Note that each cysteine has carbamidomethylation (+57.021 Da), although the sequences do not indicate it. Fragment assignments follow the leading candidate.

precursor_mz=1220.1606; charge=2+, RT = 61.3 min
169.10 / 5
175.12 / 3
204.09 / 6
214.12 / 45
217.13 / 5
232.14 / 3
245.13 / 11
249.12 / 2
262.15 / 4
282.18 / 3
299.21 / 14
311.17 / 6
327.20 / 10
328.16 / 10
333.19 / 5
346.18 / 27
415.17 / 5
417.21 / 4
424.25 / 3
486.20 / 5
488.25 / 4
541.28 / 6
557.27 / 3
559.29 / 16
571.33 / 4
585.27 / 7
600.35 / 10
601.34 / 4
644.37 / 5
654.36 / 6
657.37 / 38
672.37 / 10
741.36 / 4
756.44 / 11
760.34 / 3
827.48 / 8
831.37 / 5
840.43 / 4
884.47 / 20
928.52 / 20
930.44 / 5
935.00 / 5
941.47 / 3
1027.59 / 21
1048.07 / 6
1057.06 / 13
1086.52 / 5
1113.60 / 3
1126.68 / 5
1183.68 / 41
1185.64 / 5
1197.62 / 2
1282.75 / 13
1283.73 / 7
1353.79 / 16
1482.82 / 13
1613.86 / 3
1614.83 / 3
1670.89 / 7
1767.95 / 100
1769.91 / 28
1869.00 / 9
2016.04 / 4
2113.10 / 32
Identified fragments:
175.12: y1 +R
232.14: y2 +G
333.19: y3 +T
600.35: y6 +PGL
657.37: y7 +G
756.44: y8 +V
827.48: y9 +A
928.52: y10 +T
1027.59: y11 +V
1126.68: y12 +V
1183.68: y13 +G
1282.75: y14 +V
1353.79: y15 +A
1482.82: y16 +E
1613.86: y17 +M
1670.89: y18 +G
1767.95: y19 +P
884.47: y19^2
1869.00: y20 +T
935.00: y20^2
2016.04: y21 +F
2113.10: y22 +P
1057.06: y22^2
1113.60: y23^2 +L
214.12: b3 +AAA
327.20: b4 +L
424.25: b5 +P
571.33: b6 +F
672.37: b7 +T
1086.52: b11
1048.07: y22-H2O^2
654.36: b7-H2O
299.21: a4
644.37: a7
217.13: int(PF-CO)
245.13: int(PF)
249.12: int(FT)
282.18: int(ALP)
311.17: int(VGPG)
328.16: int(PFT-H2O)
346.18: int(PFT)
415.17: int(PGME)
486.20: int(PGMEA)
585.27: int(PGMEAV)
Top hit: AAALPFTPGMEAVGVVTAVGPGLTGR [0.99]
PTMs: none
Calculated monoisotopic mass: 2438.2992 Da
Matched intensity: 83%
Bond coverage: 21 of 25
Precursor neutral mass: 2438.307 Da

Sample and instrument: Digestion enzyme: trypsin. What were the spectra measured on? Q Exactive HF.